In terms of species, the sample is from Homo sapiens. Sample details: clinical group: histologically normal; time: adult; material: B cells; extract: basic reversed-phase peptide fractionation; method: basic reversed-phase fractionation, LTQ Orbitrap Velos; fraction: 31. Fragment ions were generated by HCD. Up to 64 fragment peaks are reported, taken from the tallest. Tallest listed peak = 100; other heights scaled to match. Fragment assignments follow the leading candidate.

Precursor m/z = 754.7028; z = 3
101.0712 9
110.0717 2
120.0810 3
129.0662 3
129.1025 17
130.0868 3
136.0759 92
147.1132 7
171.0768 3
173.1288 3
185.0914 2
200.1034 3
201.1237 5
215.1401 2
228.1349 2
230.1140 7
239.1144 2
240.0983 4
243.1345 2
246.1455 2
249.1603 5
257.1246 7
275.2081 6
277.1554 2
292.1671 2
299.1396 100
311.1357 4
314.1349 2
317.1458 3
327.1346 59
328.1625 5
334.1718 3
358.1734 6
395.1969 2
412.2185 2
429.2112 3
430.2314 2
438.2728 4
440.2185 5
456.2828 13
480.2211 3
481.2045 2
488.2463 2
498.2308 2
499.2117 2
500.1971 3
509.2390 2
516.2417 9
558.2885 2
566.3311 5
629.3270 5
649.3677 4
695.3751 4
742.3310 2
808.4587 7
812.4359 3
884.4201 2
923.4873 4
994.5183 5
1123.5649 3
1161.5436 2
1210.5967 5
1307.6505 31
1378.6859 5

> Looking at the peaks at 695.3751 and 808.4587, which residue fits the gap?
The gap comes to 113.0836. The residue that fits is leucine or isoleucine (L/I), residue mass 113.0841.

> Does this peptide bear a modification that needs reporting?
None to report.

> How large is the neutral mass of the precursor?
2261.087 Da, where the mass equals 3 times (m/z − 1.00728).

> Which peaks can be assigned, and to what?
101.0712 (immonium Q); 129.1025 (y1-H2O); 130.0868 (y1-NH3); 136.0759 (immonium Y); 147.1132 (y1); 173.1288 (internal-IS-CO); 185.0914 (internal-PS); 200.1034 (internal-QA); 201.1237 (internal-IS); 215.1401 (internal-LE-CO); 230.1140 (internal-TQ); 243.1345 (internal-LE); 249.1603 (internal-YI-CO); 257.1246 (internal-QQ); 275.2081 (y2); 277.1554 (internal-YI); 292.1671 (internal-YK); 299.1396 (a2); 314.1349 (internal-PSE); 317.1458 (internal-STQ); 327.1346 (b2); 328.1625 (internal-QQA); 358.1734 (internal-TQQ); 429.2112 (internal-TQQA); 430.2314 (internal-ISTQ); 438.2728 (y3); 440.2185 (b3); 500.1971 (internal-PSEAD); 509.2390 (b4-H2O); 566.3311 (y4); 695.3751 (y5); 808.4587 (y6); 884.4201 (b7); 923.4873 (y7); 994.5183 (y8); 1123.5649 (y9); 1210.5967 (y10); 1307.6505 (y11); 1378.6859 (y12)

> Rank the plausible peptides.
YYISTQQAPSEADLEQYKK
Assignment confidence: very strong, 99%

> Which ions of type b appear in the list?
b2, b3 and b7.

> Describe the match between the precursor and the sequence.
Using the theoretical m/z of 754.7023, one obtains an error of +0.6 ppm.

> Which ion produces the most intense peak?
Identity of m/z 299.1396: a2 - the first 2 residues (YY), charge 1+, minus CO.